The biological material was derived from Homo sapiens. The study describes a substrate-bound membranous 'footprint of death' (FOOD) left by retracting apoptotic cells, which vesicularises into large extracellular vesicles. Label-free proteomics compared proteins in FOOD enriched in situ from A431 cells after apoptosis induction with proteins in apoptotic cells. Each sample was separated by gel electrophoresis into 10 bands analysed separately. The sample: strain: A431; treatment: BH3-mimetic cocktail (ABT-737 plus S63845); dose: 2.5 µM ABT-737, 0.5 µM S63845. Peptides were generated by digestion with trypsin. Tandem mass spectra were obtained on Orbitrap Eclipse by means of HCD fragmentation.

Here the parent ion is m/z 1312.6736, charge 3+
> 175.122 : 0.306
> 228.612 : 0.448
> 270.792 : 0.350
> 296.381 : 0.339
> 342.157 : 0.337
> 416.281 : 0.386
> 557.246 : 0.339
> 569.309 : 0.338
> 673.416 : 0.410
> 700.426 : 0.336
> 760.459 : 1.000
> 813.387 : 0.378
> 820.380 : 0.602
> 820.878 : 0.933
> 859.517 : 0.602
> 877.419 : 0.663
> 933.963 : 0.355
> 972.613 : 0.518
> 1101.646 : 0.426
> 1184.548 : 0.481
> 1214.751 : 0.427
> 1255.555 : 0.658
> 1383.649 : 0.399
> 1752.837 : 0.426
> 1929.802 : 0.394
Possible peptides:
* ANSHFIEEQQAQQQLIVEQQDEQLELVSGSIGVLK 90%
PTMs: none
Formula: C170H275N47O60
Monoisotopic mass: 3934.9912 Da
Error: +2.0 ppm
Bond coverage: 13 of 34
Stretches of unproven order: A1-F5, I6-Q10, I16-Q23, G29-I31, G32-K35
Ion assignments:
416.281 → y4
557.246 → b5
673.416 → y7
760.459 → y8
820.380 → b14++
820.878 → b14++ 13C
859.517 → y9
972.613 → y10
1101.646 → y11
1184.548 → b10
1214.751 → y12
1255.555 → b11
1383.649 → b12
1752.837 → b15